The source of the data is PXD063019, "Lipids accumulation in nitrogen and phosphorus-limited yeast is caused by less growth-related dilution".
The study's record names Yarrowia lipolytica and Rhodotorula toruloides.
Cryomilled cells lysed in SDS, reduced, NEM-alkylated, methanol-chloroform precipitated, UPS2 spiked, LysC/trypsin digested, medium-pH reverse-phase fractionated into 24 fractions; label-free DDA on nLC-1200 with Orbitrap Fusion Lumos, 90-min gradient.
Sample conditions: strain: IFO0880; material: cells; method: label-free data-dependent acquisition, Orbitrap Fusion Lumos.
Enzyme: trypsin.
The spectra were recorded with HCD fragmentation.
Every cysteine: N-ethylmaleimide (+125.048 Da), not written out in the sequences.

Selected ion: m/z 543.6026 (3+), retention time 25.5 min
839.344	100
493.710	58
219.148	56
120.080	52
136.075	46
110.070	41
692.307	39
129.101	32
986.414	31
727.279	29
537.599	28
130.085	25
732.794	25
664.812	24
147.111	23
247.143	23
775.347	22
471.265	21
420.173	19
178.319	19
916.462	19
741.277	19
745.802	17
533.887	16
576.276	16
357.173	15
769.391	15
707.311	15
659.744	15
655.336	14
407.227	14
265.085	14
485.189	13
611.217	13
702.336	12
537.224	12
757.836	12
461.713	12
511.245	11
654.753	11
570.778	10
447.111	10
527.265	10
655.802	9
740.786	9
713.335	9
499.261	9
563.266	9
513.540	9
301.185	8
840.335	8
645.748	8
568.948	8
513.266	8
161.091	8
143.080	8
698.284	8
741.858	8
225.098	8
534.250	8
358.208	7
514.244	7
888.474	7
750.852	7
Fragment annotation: {"147.111": "y1", "301.185": "y3", "358.208": "y4", "576.276": "y6", "713.335": "y7", "357.173": "y7²⁺", "471.265": "b5", "769.391": "b9", "916.462": "b10", "527.265": "b11²⁺", "570.778": "b12²⁺", "664.812": "b14²⁺", "741.858": "b16²⁺", "129.101": "y1-H2O", "130.085": "y1-NH3", "655.802": "b14-H2O²⁺", "537.599": "precursor-H2O³⁺", "110.070": "imm(H)", "120.080": "imm(F)"}
Putative peptide: RAVSGPSGGFHSMGPGK, 0.99
Modifications: none
Precursor mass error: -1.8 ppm
Bonds covered: 8 of 16